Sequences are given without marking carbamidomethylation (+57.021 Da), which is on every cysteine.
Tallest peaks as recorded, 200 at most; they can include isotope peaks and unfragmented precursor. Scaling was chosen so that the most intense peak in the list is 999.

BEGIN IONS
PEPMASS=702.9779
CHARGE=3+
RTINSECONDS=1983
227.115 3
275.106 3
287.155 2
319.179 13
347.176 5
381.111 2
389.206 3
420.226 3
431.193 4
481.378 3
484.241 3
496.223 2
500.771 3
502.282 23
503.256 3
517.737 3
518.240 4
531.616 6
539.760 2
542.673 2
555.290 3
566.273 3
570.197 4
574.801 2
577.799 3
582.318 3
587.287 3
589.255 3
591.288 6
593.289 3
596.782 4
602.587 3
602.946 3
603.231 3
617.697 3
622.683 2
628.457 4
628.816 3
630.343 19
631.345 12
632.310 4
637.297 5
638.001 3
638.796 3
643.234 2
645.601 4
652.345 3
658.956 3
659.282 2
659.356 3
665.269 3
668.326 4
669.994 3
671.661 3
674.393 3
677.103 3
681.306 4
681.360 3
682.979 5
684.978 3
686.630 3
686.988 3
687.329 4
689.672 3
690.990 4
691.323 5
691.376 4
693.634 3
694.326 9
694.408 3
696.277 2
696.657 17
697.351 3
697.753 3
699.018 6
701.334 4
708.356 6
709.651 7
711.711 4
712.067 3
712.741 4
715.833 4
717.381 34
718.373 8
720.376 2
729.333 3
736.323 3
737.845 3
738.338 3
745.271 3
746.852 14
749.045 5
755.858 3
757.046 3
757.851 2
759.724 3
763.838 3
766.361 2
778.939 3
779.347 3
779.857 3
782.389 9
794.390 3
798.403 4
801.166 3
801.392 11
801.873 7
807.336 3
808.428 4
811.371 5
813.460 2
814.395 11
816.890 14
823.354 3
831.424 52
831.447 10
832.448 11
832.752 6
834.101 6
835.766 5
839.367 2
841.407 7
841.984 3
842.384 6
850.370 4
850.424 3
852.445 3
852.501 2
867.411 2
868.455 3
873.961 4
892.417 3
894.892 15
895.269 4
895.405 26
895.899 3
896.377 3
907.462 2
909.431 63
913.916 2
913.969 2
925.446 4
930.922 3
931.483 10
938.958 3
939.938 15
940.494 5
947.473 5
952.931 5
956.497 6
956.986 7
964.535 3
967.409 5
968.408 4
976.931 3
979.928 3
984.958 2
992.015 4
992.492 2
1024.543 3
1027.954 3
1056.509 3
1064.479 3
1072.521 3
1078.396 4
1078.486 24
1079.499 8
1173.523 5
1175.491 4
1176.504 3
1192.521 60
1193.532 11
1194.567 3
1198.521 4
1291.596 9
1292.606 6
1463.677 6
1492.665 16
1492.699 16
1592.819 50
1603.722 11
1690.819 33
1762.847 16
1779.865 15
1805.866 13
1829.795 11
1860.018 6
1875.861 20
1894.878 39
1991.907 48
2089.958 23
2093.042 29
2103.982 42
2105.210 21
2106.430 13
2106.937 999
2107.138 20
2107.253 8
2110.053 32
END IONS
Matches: {"DADDARYYLDGRDFDGSR": "60%", "none of these": "40%"}
Measured neutral mass: 2105.912 Da
Explained peaks:
909.431 → y8
1463.677 → y12
1690.819 → y14
1991.907 → y17
807.336 → b7
1198.521 → b10
763.838 → b13++
894.892 → b15++
801.392 → y13-H2O++
801.873 → y13-NH3++

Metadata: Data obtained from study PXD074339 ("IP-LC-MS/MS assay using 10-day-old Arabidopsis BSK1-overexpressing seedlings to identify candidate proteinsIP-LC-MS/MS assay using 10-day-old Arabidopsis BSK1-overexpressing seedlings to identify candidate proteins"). The sample was prepared from Arabidopsis thaliana. Experimental condition: material: seedlings; time: 10 days; extract: anti-GFP immunoprecipitation. For digestion, trypsin was used. Instrument: timsTOF Pro (fragmentation by CID).